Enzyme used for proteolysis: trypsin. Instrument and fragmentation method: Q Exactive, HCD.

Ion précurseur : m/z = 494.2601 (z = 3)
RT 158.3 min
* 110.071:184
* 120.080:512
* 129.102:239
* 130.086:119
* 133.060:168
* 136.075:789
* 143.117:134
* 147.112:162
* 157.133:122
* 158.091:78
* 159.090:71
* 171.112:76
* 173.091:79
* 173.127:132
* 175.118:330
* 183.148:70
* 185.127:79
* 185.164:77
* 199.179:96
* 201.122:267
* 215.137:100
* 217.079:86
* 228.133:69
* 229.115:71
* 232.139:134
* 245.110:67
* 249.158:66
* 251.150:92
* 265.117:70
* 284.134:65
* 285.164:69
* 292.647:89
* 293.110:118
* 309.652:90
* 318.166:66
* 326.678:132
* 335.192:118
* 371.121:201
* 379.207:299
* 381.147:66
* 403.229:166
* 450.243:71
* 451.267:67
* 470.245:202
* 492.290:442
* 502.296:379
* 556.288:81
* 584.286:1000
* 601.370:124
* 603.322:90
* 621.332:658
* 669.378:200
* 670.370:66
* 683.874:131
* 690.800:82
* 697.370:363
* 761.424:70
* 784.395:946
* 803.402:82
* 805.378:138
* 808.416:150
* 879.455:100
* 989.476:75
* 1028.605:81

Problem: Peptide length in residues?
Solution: The peptide has 12 residues.

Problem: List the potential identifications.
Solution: RQGQNIYELFGR
Posterior probability: 99%
Other candidates: none found

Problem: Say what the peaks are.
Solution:
120.080,imm. F
136.075,imm. Y
158.091,y1-17
175.118,y1
228.133,int NI
232.139,y2
265.117,int YE-28
284.134,b5-17^2+
285.164,b2
292.647,b5^2+
293.110,int YE
379.207,y3
470.245,b4
492.290,y4
556.288,a5
584.286,b5
603.322,y5-18
621.332,y5
669.378,a6
697.370,b6
784.395,y6
989.476,b8

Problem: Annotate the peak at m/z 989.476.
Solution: What appears at m/z 989.476 is b8, namely the first 8 residues (RQGQNIYE), charge 1+.

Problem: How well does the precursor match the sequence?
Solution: Using the theoretical m/z of 494.2600, one obtains an error of +0.1 ppm.

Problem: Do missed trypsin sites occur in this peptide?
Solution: 1, on the C-terminal side of R1.

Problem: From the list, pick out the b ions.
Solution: b2, b4, b5, b6 and b8.